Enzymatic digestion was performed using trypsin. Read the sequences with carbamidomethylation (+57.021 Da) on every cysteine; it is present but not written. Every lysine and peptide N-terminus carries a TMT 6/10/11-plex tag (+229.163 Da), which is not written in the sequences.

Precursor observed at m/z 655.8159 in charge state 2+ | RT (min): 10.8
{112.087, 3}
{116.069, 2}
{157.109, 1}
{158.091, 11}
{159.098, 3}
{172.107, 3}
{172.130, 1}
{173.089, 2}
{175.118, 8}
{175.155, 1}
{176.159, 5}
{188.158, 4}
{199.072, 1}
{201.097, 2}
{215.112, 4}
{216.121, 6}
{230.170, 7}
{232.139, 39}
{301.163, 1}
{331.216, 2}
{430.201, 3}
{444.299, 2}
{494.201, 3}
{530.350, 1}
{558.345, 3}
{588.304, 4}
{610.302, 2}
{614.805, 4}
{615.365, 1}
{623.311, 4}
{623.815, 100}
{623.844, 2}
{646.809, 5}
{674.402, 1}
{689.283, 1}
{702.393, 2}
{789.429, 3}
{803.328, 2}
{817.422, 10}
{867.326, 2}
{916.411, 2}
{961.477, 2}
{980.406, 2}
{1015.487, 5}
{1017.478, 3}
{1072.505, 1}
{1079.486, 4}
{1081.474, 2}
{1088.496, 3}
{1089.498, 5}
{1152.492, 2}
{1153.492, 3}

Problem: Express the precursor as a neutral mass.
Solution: M = (m/z − 1.00728) × 2 = 1309.617 Da.

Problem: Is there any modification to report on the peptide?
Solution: Modified: yes (oxidation on M7).

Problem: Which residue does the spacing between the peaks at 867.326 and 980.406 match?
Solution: gap=113.080; residue=leucine or isoleucine (L/I); residue mass=113.084

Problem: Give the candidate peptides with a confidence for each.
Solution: TLNGSDM[Oxidation]DGR - 0.99

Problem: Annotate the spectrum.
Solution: {"imm. R-NH3": 112.087, "y1-H2O": 157.109, "y1-NH3": 158.091, "y1": 175.118, "y2-NH3": 215.112, "intact tag": 230.170, "y2": 232.139, "b1": 331.216, "y4-CH4SO": 430.201, "b2": 444.299, "y4": 494.201, "a3": 530.350, "b3": 558.345, "b4": 615.365, "precursor-CH4SO++": 623.815, "precursor-H2O++": 646.809, "a5": 674.402, "y7-CH4SO": 689.283, "b5": 702.393, "a6": 789.429, "y8-CH4SO": 803.328, "b6": 817.422, "y8": 867.326, "y9-CH4SO": 916.411, "y9": 980.406, "b8-CH4SO": 1015.487, "b9-CH4SO": 1072.505, "b8": 1079.486}

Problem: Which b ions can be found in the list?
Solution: b1, b2, b3, b4, b5, b6 and b8.

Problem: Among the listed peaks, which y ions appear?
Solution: y1, y2, y4, y8 and y9.

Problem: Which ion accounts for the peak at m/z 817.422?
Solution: Ion: b6. m/z: 817.422. Corresponds to the first 6 residues (TLNGSD), charge 1+.

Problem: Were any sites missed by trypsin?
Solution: Zero missed sites.